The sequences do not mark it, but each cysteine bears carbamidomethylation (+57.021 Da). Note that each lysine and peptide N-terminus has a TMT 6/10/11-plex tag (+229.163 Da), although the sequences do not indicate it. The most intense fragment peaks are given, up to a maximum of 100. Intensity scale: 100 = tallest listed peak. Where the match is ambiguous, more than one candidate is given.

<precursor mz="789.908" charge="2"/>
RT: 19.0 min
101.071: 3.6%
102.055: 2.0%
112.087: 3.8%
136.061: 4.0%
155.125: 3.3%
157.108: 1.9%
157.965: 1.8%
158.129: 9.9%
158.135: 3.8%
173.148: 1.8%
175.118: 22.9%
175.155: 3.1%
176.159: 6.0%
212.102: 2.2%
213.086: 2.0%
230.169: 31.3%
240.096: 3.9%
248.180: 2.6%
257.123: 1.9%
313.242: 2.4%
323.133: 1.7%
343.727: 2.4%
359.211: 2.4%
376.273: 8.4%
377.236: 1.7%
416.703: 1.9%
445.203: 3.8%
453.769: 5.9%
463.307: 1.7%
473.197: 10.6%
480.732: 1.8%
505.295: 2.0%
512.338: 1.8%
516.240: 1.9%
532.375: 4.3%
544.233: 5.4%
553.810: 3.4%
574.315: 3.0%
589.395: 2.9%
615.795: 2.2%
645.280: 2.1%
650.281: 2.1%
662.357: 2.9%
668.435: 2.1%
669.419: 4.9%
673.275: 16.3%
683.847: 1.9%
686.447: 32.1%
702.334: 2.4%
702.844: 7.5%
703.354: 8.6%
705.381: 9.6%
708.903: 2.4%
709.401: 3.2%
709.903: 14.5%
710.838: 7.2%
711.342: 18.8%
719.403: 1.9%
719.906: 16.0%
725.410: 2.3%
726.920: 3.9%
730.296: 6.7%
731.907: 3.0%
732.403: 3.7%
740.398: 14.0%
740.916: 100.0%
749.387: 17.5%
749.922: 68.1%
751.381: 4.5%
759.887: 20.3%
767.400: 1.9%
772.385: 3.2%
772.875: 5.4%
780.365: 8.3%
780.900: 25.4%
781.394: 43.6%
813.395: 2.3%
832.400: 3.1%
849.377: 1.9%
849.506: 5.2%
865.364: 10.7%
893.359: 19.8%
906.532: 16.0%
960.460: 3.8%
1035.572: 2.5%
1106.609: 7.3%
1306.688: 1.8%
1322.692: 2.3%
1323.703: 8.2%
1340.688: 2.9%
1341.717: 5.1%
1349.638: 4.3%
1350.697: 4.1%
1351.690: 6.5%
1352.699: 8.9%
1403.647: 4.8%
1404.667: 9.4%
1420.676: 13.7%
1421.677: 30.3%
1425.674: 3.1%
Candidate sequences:
#1 Y[Phospho]AEGYPGKR - 99%
PTMs: phosphorylation on Y1 | Molecular formula: C63[13C]8H110N15[15N]2O21P | Calculated mass: 1577.8009 Da | Share of listed intensity explained: 48% | Cleavages seen: 8 of 8 | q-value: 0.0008 | From protein: Serine hydroxymethyltransferase (glyA, Q97GV1) | Location: 53-61 | Species: Clostridium acetobutylicum | Measured neutral mass: 1577.801 Da | Stretches of unproven order: none
Labelled peaks:
ion	m/z
y1	175.118
y2	532.375
y3	589.395
y4	686.447
y4++	343.727
y5	849.506
y6	906.532
y6++	453.769
y7	1035.572
y8	1106.609
y8++	553.810
b1	473.197
b2	544.233
b3	673.275
b4	730.296
b5	893.359
b8++	702.844
y1-H2O	157.108
y4-H2O	668.435
y4-NH3	669.419
a1	445.203
a2	516.240
a3	645.280
a5	865.364
precursor-H3PO4++	740.916
precursor-H2O++	780.900
precursor-NH3++	781.394
internal PGK	512.338
immonium E	102.055
immonium R-NH3	112.087
whole tag	230.169

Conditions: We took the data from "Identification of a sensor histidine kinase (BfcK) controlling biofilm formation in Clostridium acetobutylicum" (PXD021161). Sample origin: Clostridium acetobutylicum. Proteins were subjected to digestion with trypsin. MS/MS on Q Exactive, fragmentation by HCD.